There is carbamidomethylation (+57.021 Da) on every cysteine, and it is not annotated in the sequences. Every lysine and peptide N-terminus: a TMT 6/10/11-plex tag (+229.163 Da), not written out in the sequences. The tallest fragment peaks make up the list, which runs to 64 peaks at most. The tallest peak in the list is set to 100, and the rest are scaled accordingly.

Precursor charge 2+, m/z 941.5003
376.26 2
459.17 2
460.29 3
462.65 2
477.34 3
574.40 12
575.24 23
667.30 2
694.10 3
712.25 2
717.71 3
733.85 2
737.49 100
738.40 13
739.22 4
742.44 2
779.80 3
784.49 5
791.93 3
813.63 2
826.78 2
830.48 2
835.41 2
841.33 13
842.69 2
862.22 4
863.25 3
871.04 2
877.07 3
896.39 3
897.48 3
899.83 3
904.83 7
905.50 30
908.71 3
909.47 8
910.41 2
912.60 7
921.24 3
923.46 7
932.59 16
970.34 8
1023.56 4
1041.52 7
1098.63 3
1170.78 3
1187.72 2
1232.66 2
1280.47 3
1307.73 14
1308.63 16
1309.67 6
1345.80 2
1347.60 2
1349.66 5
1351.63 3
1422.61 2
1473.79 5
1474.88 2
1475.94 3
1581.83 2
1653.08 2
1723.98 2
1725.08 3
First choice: TEDHEEAGPLPTK
Match confidence: near certain, 99%
Formula: C76[13C]8H134N18[15N]2O28 | Share of listed intensity explained: 31% | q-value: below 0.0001 | Residues whose order the peaks leave open: T1-D3, A7-G8, P9-L10
Fragment ions: {"y1+": 376.26, "y2+": 477.34, "y3+": 574.40, "y5+": 784.49, "y7+": 912.60, "y9+": 1170.78, "y10+": 1307.73, "b3+": 575.24, "b4+": 712.25, "b5+": 841.33, "b6+": 970.34, "b10+": 1308.63, "precursor-H2O++": 932.59, "b10+ isotope": 1309.67}

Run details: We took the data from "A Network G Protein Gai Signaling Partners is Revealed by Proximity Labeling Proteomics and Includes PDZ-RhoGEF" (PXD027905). Taxonomy: Homo sapiens. The digestion used trypsin. Run on Orbitrap Fusion, fragmented with CID. MS2 resolution: low (0.5 m/z tolerance).